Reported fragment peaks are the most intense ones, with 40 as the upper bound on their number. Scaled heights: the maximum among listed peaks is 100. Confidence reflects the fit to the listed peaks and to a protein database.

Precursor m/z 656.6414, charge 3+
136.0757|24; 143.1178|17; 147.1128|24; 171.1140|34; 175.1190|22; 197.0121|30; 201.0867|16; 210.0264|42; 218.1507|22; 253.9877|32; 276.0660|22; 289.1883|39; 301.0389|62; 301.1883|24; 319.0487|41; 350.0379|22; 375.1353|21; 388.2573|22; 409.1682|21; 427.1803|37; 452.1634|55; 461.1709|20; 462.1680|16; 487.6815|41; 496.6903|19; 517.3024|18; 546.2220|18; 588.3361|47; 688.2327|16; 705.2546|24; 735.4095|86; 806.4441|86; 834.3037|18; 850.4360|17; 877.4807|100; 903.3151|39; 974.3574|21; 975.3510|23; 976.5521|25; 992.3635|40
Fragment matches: 147.11 = y1, 218.15 = y2, 289.19 = y3, 388.26 = y4, 517.30 = y5, 588.34 = y6, 735.41 = y7, 806.44 = y8, 877.48 = y9, 976.55 = y10, 276.07 = b2, 375.14 = b3, 462.17 = b4, 705.25 = b6, 834.30 = b7, 992.36 = b9, 688.23 = b6-NH3, 903.32 = b8-H2O, 974.36 = b9-H2O, 143.12 = AV-CO internal, 171.11 = AV internal, 201.09 = AE internal
Top candidate: C[+57.0215]DVSNEESAVAAFAEVAAK
Posterior probability: 99%
PTMs: carbamidomethylation on C1 | Calculated mass: 1966.8942 Da | Precursor error: +4.1 ppm | Matched intensity: 58% | Cleavages seen: 15 of 18 | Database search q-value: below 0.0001

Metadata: Protease used: trypsin. The mass spectrometer used for acquisition was Q Exactive.